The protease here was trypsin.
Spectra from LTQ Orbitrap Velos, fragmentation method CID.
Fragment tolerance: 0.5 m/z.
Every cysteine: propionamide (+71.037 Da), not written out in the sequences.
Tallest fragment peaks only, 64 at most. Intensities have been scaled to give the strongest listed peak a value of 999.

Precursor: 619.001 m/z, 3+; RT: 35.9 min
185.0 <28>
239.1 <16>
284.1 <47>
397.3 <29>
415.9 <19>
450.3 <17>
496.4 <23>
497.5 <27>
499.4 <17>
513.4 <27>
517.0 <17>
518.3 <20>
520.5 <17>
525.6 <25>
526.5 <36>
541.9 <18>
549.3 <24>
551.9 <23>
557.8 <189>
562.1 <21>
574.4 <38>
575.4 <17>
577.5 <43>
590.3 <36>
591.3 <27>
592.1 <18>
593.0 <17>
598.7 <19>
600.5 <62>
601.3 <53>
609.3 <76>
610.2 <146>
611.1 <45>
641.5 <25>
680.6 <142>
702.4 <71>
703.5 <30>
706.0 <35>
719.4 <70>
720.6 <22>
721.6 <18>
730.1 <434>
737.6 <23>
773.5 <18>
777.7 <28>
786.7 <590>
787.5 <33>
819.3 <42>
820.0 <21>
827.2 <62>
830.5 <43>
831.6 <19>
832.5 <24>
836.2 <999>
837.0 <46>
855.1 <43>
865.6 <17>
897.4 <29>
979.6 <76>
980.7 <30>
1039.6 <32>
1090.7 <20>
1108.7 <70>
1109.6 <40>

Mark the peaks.
574.4 is y5; 702.4 is y6; 830.5 is y8; 680.6 is y12 2+; 730.1 is y13 2+; 786.7 is y14 2+; 836.2 is y15 2+; 557.8 is y15 3+; 397.3 is b4; 496.4 is b5; 513.4 is b9 2+; 577.5 is b11 2+; 641.5 is b12 2+; 706.0 is b13 2+; 855.1 is b16 2+; 575.4 is y5 iso1; 703.5 is y6 iso1; 831.6 is y8 iso1

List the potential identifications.
AIVIVDREEGAQENLAK
How sure: 0.99

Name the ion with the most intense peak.
m/z: 836.2 | Ion: y15 2+ | Description: the last 15 residues (VIVDREEGAQENLAK), charge 2+

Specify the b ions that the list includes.
b4, b5, b9, b11, b12, b13 and b16.

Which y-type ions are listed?
y5, y6, y8, y12, y13, y14 and y15.

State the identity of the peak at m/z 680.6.
m/z 680.6 is due to y12 2+, that is, the last 12 residues (DREEGAQENLAK), charge 2+.